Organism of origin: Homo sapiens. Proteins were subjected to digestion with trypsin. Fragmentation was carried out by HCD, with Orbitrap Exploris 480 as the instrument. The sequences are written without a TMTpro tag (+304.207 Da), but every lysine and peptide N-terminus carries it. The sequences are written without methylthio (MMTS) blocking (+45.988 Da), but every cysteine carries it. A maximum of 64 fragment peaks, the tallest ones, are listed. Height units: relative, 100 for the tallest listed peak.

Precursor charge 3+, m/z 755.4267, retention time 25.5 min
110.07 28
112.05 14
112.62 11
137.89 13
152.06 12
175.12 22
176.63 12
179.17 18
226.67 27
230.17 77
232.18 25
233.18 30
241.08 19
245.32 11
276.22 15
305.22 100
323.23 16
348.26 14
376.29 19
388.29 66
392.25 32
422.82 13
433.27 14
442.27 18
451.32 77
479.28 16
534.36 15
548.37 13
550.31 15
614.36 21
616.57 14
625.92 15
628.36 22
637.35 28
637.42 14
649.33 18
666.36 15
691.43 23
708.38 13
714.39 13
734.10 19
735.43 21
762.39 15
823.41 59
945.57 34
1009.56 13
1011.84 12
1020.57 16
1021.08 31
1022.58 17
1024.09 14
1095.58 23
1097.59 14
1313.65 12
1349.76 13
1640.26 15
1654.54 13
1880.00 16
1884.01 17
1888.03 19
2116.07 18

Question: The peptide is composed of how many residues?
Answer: The peptide is 13 residues long.

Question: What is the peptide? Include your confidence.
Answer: SSASADKPLSNM(+15.99)K [99%]

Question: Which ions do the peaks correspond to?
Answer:
intact tag: 305.22
y1: 451.32
b6: 823.41
y6-CH4SO: 945.57
b1: 392.25
b4: 637.35
b7²⁺: 628.36
y4-CH4SO: 735.43
precursor-CH4SO³⁺: 734.10
b2: 479.28
y2-CH4SO: 534.36
b3: 550.31
y6: 1009.56
b5: 708.38

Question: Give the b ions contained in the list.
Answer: b1, b2, b3, b4, b5, b6 and b7.

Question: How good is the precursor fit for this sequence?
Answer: Theoretical m/z = 755.4294, thus error = -3.6 ppm.